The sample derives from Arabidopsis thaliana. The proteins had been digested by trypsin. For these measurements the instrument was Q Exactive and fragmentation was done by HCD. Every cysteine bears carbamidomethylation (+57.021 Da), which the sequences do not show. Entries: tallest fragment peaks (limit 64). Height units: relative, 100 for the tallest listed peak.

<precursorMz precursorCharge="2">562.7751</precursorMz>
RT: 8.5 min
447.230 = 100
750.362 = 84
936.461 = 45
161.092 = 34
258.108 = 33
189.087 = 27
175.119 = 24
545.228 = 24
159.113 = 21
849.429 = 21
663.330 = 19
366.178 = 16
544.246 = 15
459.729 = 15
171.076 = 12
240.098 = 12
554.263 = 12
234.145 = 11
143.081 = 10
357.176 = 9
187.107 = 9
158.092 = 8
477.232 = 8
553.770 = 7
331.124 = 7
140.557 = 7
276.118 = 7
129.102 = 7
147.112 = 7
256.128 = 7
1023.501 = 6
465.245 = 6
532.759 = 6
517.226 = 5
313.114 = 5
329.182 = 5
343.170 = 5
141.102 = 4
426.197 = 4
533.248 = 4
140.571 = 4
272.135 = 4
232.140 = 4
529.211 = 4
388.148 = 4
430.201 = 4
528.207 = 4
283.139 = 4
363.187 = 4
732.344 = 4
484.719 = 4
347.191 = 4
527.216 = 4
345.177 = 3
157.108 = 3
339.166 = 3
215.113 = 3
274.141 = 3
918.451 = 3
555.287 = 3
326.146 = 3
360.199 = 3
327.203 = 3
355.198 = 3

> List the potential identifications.
TSSVSVSNESK
Certainty: confident

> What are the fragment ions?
[(147.112, "y_1 +K"), (234.145, "y_2 +S"), (363.187, "y_3 +E"), (477.232, "y_4 +N"), (663.330, "y_6 +VS"), (750.362, "y_7 +S"), (849.429, "y_8 +V"), (936.461, "y_9 +S"), (1023.501, "y_10 +S"), (189.087, "b_2 +TS"), (276.118, "b_3 +S"), (129.102, "y_1-H2O"), (345.177, "y_3-H2O"), (732.344, "y_7-H2O"), (918.451, "y_9-H2O"), (459.729, "y_9-H2O(2+)"), (171.076, "b_2-H2O"), (258.108, "b_3-H2O"), (357.176, "b_4-H2O"), (161.092, "a_2"), (553.770, "precursor-H2O(2+)"), (554.263, "precursor-NH3(2+)"), (159.113, "int(SV-CO)"), (187.107, "int(SV)"), (256.128, "int(SSV-H2O)"), (274.141, "int(SSV)"), (313.114, "int(SNE-H2O)"), (331.124, "int(SNE)")]